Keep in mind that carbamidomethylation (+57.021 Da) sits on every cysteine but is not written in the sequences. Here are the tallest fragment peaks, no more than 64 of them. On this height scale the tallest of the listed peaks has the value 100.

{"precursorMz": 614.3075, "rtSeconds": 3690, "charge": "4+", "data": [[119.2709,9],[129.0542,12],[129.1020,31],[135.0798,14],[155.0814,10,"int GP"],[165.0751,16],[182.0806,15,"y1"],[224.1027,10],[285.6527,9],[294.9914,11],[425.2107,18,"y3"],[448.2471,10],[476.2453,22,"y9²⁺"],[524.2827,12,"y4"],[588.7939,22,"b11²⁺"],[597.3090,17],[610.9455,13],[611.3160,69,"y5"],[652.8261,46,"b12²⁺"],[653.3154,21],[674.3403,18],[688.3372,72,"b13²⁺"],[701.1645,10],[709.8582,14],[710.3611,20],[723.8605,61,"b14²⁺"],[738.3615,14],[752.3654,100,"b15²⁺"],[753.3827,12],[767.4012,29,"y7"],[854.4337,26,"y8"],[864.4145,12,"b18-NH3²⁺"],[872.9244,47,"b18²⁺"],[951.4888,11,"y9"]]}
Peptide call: RFDLSGSRGEAQAAGPSGVSVSRY - 99%
Modifications: none; Formula: C103H164N34O36; Theoretical neutral mass: 2453.2047 Da; Precursor mass error: -1.6 ppm; Intensity explained: 69%; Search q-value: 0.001; Protein: Kelch repeat and BTB domain-containing protein 11 (KBTBD11, O94819); Species: Homo sapiens; Observed mass: 2453.201 Da; Order not shown by the fragments: R1-A11, S22-R23

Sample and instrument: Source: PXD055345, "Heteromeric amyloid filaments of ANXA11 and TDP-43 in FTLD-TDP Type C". Sample: Homo sapiens. Conditions of this sample: material: prefrontal cortex, sarkosyl-insoluble filament extract; clinical group: FTLD-TDP type C; extract: sarkosyl-insoluble, chymotrypsin digest; fraction: 5. Peptides were produced with chymotrypsin as the protease. The instrument in this experiment was Q Exactive Plus; ions were fragmented by HCD.